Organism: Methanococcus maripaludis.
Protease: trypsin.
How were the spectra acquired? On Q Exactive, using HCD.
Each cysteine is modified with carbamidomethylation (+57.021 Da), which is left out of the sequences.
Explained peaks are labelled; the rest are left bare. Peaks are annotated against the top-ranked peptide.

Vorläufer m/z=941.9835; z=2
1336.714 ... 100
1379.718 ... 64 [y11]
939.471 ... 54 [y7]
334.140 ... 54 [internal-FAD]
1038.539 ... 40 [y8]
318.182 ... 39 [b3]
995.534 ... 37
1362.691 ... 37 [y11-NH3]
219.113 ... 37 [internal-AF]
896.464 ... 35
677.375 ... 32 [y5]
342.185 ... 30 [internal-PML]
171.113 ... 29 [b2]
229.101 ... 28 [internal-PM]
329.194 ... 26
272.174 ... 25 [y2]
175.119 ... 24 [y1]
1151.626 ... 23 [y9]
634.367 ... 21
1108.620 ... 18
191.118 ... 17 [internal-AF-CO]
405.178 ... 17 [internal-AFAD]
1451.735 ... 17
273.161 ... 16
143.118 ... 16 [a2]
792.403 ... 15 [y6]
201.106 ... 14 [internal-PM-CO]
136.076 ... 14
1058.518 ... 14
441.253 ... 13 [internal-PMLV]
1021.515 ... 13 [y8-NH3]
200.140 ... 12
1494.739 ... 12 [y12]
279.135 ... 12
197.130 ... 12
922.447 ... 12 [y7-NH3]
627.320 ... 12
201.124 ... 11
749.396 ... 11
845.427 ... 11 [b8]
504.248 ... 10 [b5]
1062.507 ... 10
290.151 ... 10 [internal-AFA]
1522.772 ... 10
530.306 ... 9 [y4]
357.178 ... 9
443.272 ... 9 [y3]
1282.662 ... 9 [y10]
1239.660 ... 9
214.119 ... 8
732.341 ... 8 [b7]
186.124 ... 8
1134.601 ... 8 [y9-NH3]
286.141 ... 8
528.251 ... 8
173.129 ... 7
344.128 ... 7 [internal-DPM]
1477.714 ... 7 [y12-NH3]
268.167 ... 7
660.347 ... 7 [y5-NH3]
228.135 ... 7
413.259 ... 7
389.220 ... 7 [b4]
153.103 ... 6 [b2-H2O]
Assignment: VAFADPMLVFDFSK(carb)PR (90%)
Molecular formula: C88H131N21O23S
Theoretical neutral mass: 1881.9447 Da
Precursor mass error: +4.1 ppm
Bonds covered: 14 of 15
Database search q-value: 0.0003
Stretches of unproven order: V1-A2